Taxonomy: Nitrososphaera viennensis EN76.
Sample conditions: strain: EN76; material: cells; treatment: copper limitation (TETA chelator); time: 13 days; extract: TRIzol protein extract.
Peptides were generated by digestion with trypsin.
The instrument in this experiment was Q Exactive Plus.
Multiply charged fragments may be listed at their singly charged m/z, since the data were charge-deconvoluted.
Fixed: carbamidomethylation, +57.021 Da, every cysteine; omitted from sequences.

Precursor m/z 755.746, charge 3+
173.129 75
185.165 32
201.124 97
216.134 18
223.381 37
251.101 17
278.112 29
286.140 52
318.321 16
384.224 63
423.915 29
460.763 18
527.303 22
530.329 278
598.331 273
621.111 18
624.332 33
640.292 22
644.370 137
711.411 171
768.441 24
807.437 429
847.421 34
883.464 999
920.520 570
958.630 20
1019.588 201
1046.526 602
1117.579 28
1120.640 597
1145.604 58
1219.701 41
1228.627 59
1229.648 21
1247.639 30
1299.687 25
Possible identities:
  RVEAAALGDYVTVIYNPASKK (confident)
Mods: none
Calculated mass: 2264.2165 Da
Matched intensity: 93%
Source protein: Precorrin-3B methylase (cbiHC, A0A060HU73)
Protein positions: 158-178
Species: Nitrososphaera viennensis
Order taken from the database: R1-A6, P17-K21
Explained peaks:
VT-CO internal: 173.129
VT internal: 201.124
SK internal: 216.134
YN internal: 278.112
LGD internal: 286.140
PASK internal: 384.224
y8++: 460.763
y5+: 530.329
b6+: 598.331
y6+: 644.370
b7+: 711.411
b8+: 768.441
y7+: 807.437
b9+: 883.464
y8+: 920.520
y9+: 1019.588
b10+: 1046.526
y10+: 1120.640
b11+: 1145.604
y11+: 1219.701
b12-H2O+: 1228.627